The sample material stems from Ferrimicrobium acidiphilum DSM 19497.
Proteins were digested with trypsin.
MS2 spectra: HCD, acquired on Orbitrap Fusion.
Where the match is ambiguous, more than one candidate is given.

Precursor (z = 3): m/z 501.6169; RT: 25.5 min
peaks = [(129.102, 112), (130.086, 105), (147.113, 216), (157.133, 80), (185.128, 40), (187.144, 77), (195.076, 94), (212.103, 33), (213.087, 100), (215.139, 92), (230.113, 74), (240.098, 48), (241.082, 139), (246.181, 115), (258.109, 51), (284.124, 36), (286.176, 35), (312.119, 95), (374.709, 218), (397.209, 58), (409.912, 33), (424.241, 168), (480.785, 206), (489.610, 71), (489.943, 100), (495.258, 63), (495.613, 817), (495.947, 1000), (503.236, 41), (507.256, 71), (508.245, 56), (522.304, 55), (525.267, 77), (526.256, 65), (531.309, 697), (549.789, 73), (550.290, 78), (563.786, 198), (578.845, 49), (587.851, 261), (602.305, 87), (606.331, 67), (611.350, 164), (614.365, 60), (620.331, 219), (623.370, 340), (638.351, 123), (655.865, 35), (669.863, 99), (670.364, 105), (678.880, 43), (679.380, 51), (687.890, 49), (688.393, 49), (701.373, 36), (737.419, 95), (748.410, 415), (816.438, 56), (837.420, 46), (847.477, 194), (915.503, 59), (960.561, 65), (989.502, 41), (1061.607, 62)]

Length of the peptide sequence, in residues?
Length: 13 residues.

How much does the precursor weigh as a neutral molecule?
The neutral mass is 1501.829 Da, from (m/z − 1.00728) × 3.

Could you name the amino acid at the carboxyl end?
Lysine (K).

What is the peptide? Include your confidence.
QEALTLVHDHLVK
Probability correct: 99%
Runners-up: n/a

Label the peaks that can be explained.
147.11 (y1); 246.18 (y2); 611.35 (y5); 748.41 (y6); 374.71 (y6²⁺); 847.48 (y7); 424.24 (y7²⁺); 960.56 (y8); 480.79 (y8²⁺); 1061.61 (y9); 531.31 (y9²⁺); 587.85 (y10²⁺); 623.37 (y11²⁺); 687.89 (y12²⁺); 258.11 (b2); 129.10 (y1-H2O); 130.09 (y1-NH3); 522.30 (y9-H2O²⁺); 578.85 (y10-H2O²⁺); 614.37 (y11-H2O²⁺); 679.38 (y12-NH3²⁺); 240.10 (b2-H2O); 241.08 (b2-NH3); 312.12 (b3-NH3); 525.27 (b5-H2O); 526.26 (b5-NH3); 638.35 (b6-H2O); 737.42 (b7-H2O); 989.50 (b9-H2O); 495.26 (b9-H2O²⁺); 563.79 (b10-H2O²⁺); 620.33 (b11-H2O²⁺); 669.86 (b12-H2O²⁺); 230.11 (a2); 495.61 (parent-H2O³⁺); 157.13 (AL-CO internal); 185.13 (AL internal); 187.14 (LT-CO internal); 215.14 (LT internal); 286.18 (ALT internal); 503.24 (HDHL internal); 495.95 (parent-H2O³⁺ 13C); 670.36 (b12-H2O²⁺ 13C); 688.39 (y12²⁺ 13C)